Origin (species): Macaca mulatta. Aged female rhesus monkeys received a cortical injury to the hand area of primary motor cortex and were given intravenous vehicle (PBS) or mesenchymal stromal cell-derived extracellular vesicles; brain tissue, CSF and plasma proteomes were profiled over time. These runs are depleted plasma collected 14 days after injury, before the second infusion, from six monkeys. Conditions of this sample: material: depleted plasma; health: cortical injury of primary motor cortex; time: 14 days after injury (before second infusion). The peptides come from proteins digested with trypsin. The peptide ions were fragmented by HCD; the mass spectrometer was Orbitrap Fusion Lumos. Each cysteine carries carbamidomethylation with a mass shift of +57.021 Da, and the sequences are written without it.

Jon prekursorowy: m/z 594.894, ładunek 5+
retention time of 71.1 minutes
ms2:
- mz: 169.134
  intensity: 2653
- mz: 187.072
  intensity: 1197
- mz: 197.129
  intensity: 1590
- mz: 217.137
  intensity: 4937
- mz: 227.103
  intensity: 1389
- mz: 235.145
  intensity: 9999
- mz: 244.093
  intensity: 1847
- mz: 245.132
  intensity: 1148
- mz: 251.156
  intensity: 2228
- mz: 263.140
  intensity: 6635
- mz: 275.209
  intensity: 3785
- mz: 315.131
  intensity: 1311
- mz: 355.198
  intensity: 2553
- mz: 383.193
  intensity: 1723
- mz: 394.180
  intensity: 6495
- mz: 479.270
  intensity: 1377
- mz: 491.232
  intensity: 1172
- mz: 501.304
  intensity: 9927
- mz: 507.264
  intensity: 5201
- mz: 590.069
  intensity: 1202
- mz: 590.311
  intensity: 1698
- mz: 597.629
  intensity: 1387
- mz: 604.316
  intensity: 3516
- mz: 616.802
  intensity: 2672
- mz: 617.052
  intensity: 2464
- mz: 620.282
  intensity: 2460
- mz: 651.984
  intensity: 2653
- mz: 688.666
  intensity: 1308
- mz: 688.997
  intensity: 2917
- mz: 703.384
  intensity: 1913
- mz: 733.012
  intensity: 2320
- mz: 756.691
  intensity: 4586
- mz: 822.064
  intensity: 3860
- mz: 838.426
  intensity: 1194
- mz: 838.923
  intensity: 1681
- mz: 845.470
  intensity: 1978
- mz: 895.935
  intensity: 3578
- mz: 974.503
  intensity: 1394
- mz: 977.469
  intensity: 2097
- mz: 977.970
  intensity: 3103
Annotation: 275.209 (y2), 501.304 (y4), 251.156 (y4^2), 845.470 (y8), 838.426 (y14^2), 895.935 (y15^2), 597.629 (y15^3), 977.469 (y16^2), 651.984 (y16^3), 733.012 (y18^3), 756.691 (y19^3), 822.064 (y21^3), 263.140 (b2), 394.180 (b3), 507.264 (b4), 604.316 (b5), 703.384 (b6), 245.132 (b2-H2O), 235.145 (a2), 479.270 (a4), 169.134 (internal PV-CO), 187.072 (internal AD), 197.129 (internal PV), 227.103 (internal PE), 244.093 (internal DQ), 315.131 (internal ADQ), 355.198 (internal PEK), 383.193 (internal PVAD), 838.923 (y14^2 iso1), 977.970 (y16^2 iso1)
Top candidate: YVMLPVADQYN(deam)CIKHYEGSTVPEKK 0.95
Backbone bonds with an ion: 12 of 24
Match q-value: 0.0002